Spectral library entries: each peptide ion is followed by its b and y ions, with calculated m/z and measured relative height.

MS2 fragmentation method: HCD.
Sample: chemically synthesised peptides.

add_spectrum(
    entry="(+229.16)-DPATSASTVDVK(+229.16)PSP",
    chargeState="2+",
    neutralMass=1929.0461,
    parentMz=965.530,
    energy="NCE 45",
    Mz=[116.071,203.103,300.155,345.197,442.250,513.287,614.335,657.413,701.367,756.482,772.404,859.436,871.509,960.484,1059.552,1174.579,1273.647],
    intensity=[50,60,40,999,100,170,110,80,100,30,70,70,10,40,20,130,10],
    label=["y1","y2","y3","b1","b2","b3","b4","y4","b5","y5","b6","b7","y6","b8","b9","b10","b11"]
)

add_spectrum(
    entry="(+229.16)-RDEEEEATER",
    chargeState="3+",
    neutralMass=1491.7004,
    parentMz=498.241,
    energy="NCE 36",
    Mz=[175.119,251.153,304.162,315.674,380.195,405.209,444.717,476.246,509.238,544.757,595.280,605.289,659.802,734.332,863.374,888.426,992.417,1088.506],
    intensity=[999,390,50,170,180,240,330,400,699,430,220,320,280,210,40,40,40,40],
    label=["y1","b2(2+)","y2","b3(2+)","b4(2+)","y3","b5(2+)","y4","b6(2+)","b7(2+)","b8(2+)","y5","b9(2+)","y6","y7","b5","y8","b7"]
)

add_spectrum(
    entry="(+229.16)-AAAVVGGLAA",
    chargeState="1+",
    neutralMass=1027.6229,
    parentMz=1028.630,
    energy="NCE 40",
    Mz=[301.207,372.244,443.282,542.350,641.418,698.440,755.461,868.545,939.582],
    intensity=[220,340,999,889,330,190,330,160,70],
    label=["b1","b2","b3","b4","b5","b6","b7","b8","b9"]
)

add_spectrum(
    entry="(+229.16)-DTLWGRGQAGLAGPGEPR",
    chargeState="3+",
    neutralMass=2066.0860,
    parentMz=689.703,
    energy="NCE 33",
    Mz=[175.119,272.172,345.197,479.769,555.289,559.329,612.310,636.338,683.347,692.880,728.399,745.408,756.910,833.947,853.453,861.955,898.468,924.490,1109.570],
    intensity=[97,999,97,97,32,97,97,32,97,97,129,64,129,97,64,129,612,32,32],
    label=["y1","y2","b1","b6(2+)","y5","b3","y6","b10(2+)","y7","b11(2+)","b12(2+)","b4","b13(2+)","b15(2+)","y9","y17(2+)","b16(2+)","y10","y12"]
)

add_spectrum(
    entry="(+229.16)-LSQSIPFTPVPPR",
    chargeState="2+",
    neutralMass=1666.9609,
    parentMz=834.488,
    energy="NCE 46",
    Mz=[175.119,272.172,343.254,369.224,430.286,468.293,558.345,565.346,645.377,666.393,758.461,813.462,855.514,910.515,1002.582,1023.599,1103.630,1110.631,1238.689,1325.721],
    intensity=[494,147,484,505,358,32,558,179,999,42,442,32,21,189,42,32,21,32,11,53],
    label=["y1","y2","b1","y3","b2","y4","b3","y5","b4","y6","b5","y7","b6","y8","b7","y9","b8","y10","y11","y12"]
)

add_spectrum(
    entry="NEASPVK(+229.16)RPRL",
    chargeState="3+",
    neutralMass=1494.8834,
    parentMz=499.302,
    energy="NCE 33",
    Mz=[132.102,244.093,315.130,385.256,478.274,547.872,556.325,591.388,626.906,682.902,691.427],
    intensity=[60,480,180,110,60,290,70,380,999,110,220],
    label=["y1","b2","b3","y3","b7(2+)","y7(2+)","b8(2+)","y8(2+)","y9(2+)","b10(2+)","y10(2+)"]
)

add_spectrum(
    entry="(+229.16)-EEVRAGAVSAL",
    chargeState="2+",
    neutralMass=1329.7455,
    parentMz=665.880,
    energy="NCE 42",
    Mz=[132.102,203.139,290.171,359.213,372.722,407.735,422.256,436.245,471.764,488.255,521.298,564.814,587.324,600.333,743.425,744.436,843.505,871.484,942.521,972.547,1041.589,1128.621],
    intensity=[615,589,128,615,179,77,77,230,563,999,410,794,512,333,51,128,717,51,179,282,77,77],
    label=["y1","y2","y3","b1","y8(2+)","b5(2+)","y9(2+)","b6(2+)","b7(2+)","b2","b8(2+)","b9(2+)","b3","b10(2+)","b4","y8","y9","b6","b7","y10","b8","b9"]
)

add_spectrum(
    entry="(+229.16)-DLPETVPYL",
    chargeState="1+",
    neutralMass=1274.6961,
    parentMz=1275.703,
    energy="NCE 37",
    Mz=[295.165,345.197,392.218,458.281,555.334,684.377,785.424,884.493],
    intensity=[50,999,70,709,110,519,529,80],
    label=["y2","b1","y3","b2","b3","b4","b5","b6"]
)

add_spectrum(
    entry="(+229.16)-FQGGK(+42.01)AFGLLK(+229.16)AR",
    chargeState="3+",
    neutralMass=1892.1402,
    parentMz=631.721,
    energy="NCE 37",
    Mz=[175.119,246.156,377.239,395.226,430.745,443.805,505.297,517.340,552.858,603.414,619.340,637.911,666.422,694.932,716.498,758.962,789.446,824.503,860.022,860.483,886.604,1033.672,1064.573,1104.709,1177.657,1290.741,1388.858],
    intensity=[509,150,300,260,150,160,260,120,240,90,110,100,120,490,180,749,470,290,509,999,450,300,220,250,160,70,80],
    label=["y1","y2","b1","b5(2+)","b6(2+)","y6(2+)","b2","y7(2+)","y8(2+)","y3","b4","y9(2+)","y10(2+)","y11(2+)","y4","y12(2+)","b5","b11(2+)","b12(2+)","b6","y6","y7","b8","y8","b9","b10","y11"]
)

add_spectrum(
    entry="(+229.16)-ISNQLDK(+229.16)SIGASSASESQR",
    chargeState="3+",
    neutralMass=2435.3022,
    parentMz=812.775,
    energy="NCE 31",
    Mz=[175.119,343.254,390.210,629.382,672.898,729.440,768.913,793.469,900.499,979.444,1024.057,1047.535,1131.603],
    intensity=[143,143,285,143,285,428,999,143,571,285,143,285,143],
    label=["y1","b1","y3","b7(2+)","b8(2+)","b9(2+)","y13(2+)","b11(2+)","b6","y10","b16(2+)","y18(2+)","b18(2+)"]
)